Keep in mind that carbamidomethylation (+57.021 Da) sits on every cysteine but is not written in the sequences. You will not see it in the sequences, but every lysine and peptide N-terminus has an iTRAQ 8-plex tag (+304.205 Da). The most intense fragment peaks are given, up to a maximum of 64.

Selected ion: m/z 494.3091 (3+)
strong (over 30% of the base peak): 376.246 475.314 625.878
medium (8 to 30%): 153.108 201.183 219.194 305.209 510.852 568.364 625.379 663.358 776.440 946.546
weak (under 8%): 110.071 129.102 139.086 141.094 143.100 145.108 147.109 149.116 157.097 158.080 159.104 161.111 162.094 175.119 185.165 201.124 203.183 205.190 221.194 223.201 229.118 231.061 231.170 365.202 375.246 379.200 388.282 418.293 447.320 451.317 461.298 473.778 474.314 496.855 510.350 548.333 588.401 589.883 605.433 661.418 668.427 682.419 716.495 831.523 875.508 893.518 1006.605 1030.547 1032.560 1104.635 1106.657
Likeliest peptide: AVLKN(deam)DLV (near certain)
Share of listed intensity explained: 64% | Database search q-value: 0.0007 | Residues whose order the peaks leave open: none
Fragment annotation: {"201.124": "internal DL-CO", "229.118": "internal DL", "231.061": "internal N(deam)D", "231.170": "y(2)", "305.209": "cleaved tag", "376.246": "b(1)", "447.320": "a(2)", "475.314": "b(2)", "510.852": "b(4)++", "548.333": "internal KN(deam)", "568.364": "b(5)++", "588.401": "b(3)", "625.878": "b(6)++", "661.418": "internal LKN(deam)", "663.358": "internal KN(deam)D", "682.419": "b(7)++", "776.440": "internal LKN(deam)D", "875.508": "y(5)-H2O", "893.518": "y(5)", "1006.605": "y(6)"}

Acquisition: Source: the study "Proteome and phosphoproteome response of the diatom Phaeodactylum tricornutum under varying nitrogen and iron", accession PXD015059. The biological material was derived from Phaeodactylum tricornutum. Experimental condition: material: cells. Digestion: trypsin. Tandem mass spectra were obtained on LTQ Orbitrap Velos.